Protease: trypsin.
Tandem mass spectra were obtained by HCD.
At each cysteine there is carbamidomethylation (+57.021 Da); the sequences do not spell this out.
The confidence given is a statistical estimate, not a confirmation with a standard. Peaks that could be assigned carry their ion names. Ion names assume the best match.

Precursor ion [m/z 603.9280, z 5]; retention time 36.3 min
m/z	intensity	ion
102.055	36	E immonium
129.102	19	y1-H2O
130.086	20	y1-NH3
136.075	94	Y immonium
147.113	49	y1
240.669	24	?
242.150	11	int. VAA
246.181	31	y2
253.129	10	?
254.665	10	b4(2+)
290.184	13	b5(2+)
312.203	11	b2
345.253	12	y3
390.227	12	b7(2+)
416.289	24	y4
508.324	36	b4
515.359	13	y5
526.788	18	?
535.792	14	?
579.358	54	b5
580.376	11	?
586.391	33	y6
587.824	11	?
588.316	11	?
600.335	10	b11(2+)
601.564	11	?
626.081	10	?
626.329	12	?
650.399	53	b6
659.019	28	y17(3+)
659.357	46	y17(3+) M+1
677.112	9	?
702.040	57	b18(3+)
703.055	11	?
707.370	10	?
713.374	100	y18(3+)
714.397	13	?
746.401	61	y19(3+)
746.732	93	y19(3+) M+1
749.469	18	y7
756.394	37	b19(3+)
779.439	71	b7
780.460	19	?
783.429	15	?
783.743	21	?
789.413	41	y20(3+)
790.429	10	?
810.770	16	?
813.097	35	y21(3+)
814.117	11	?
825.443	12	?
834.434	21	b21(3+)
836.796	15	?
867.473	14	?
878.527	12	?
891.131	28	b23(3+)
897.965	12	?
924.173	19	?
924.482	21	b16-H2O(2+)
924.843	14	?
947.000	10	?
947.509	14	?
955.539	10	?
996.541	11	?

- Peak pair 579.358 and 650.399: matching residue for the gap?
  The gap equals 71.041 and corresponds to alanine (A), which has a residue mass of 71.037.

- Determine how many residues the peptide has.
  Its length is 26 residues.

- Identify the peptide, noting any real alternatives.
  [+42.0106]-LRPVAAEVYGTERQPRTHYYAVAVVK, probability 0.99

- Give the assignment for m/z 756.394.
  Peak m/z 756.394 -> b19(3+): the first 19 residues (LRPVAAEVYGTERQPRTHY), charge 3+.

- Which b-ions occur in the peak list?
  b2, b4, b5, b6, b7, b11, b18, b19, b21 and b23.

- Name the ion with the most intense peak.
  Assignment for m/z 713.374: y18(3+), i.e. the last 18 residues (YGTERQPRTHYYAVAVVK), charge 3+.